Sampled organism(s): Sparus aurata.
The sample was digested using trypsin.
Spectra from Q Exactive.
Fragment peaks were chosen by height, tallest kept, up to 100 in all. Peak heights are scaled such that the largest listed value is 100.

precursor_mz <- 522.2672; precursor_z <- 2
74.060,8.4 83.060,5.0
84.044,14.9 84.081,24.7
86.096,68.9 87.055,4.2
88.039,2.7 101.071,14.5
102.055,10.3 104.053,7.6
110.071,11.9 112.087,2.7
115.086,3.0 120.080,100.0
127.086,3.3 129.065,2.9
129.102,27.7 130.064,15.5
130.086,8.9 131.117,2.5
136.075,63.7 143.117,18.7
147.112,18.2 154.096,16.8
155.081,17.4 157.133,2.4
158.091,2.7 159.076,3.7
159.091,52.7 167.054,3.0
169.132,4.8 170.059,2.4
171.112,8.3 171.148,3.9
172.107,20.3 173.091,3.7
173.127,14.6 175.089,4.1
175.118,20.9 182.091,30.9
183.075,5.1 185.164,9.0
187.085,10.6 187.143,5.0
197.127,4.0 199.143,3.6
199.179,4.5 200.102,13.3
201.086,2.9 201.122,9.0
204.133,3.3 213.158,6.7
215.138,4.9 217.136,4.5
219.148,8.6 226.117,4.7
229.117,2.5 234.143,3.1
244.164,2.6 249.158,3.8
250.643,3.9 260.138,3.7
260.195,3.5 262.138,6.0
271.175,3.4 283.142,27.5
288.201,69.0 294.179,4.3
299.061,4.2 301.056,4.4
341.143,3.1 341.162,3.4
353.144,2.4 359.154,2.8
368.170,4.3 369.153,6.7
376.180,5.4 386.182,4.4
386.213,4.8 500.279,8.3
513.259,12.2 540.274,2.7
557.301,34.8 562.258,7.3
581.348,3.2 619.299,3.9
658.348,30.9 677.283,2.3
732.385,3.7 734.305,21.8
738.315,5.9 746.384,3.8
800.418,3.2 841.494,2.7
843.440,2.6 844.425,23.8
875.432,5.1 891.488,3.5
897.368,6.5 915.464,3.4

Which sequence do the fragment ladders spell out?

The precursor sits at m/z 522.2672 with charge 2+, so the neutral mass is 1042.520 Da.

We read the y series from the C-terminus, starting from water plus a proton (19.018):
y1 175.118: +156.100 = R
y2 288.201: +113.083 = L/I
y4 500.279: +212.078 = a gap (could be D + P, in either order)
y5 557.301: +57.022 = G
y6 658.348: +101.047 = T
y7 844.425: +186.077 = W
y8 915.464: +71.039 = A
From the last y ion to the intact peptide (MH+): 128.06 = Q

b ladder, starting at 1.007 for a proton, read from the N-terminus:
b2 200.102: +199.095 = a gap (could be A + Q, in either order)
b3 386.182: +186.080 = W

Reading, N- to C-terminus: QAWTG<gap 212.078>LR (unresolved stretches are given as masses). Any L could be I.

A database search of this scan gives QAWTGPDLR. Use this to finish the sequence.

212.078 Da is PD, whose residues add up to 212.080.
Total: 1042.520 Da calculated, 1042.520 Da from the precursor.

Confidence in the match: very strong
Fragment assignments: 175.118 -> y1; 288.201 -> y2; 500.279 -> y4; 250.643 -> y4(2+); 557.301 -> y5; 658.348 -> y6; 844.425 -> y7; 915.464 -> y8; 200.102 -> b2; 386.182 -> b3; 158.091 -> y1-NH3; 271.175 -> y2-NH3; 540.274 -> y5-NH3; 182.091 -> b2-H2O; 183.075 -> b2-NH3; 368.170 -> b3-H2O; 369.153 -> b3-NH3; 738.315 -> b7-H2O; 101.071 -> a1; 172.107 -> a2; 513.259 -> p-H2O(2+); 74.060 -> imm. T; 84.044 -> imm. Q-NH3; 86.096 -> imm. L/I; 88.039 -> imm. D; 112.087 -> imm. R-NH3; 159.091 -> imm. W
Looks chimeric with: FYGDWNDK (2+), giving 147.112 -> y1; 262.138 -> y2; 376.180 -> y3; 562.258 -> y4; 677.283 -> y5; 734.305 -> y6; 897.368 -> y7